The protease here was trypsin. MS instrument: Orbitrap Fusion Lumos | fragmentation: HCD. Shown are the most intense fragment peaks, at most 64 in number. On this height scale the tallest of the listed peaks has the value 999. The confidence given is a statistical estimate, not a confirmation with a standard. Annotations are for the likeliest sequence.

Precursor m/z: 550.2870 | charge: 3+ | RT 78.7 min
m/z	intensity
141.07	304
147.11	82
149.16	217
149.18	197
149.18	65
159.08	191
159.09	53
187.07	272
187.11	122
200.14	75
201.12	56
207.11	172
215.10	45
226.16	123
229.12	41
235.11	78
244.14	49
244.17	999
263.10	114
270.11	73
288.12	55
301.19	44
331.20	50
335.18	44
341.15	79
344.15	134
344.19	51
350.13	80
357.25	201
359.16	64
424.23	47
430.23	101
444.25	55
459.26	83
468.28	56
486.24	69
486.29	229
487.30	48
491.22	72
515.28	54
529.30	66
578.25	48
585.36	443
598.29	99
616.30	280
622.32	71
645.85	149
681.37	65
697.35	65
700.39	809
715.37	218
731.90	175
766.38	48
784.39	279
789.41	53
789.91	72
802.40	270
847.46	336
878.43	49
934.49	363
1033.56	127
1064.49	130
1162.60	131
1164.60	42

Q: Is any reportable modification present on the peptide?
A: No modification to report.

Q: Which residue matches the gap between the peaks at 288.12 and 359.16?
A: The spacing comes out at 71.04. That corresponds to alanine (A), residue mass 71.04.

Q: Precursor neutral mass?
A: Applying (m/z − 1.00728) × 3 yields 1647.839 Da.

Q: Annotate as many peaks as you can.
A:
147.11,y1
159.08,a2
187.07,b2
187.11,VS internal
200.14,AK internal
207.11,SF-28 internal
215.10,DV internal
226.16,y2-18
235.11,SF internal
244.17,y2
263.10,FD internal
270.11,b3-18
288.12,b3
301.19,TAK internal
341.15,b4-18
344.15,DVE internal
350.13,SFD internal
357.25,y3
359.16,b4
424.23,y7^2+
430.23,TAKE internal
444.25,KEVS internal
468.28,y4-18
486.29,y4
491.22,FDVE internal
585.36,y5
616.30,b6
645.85,y11^2+
681.37,y12^2+
697.35,b7-18
700.39,y6
715.37,b7
731.90,y13^2+
784.39,b8-18
789.41,y14^2+
789.91,y14^2+ 13C
802.40,b8
847.46,y7
934.49,y8
1033.56,y9
1064.49,b10
1162.60,y10

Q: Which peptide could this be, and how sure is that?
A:
* ADTAKEVSFDVELPK (99%)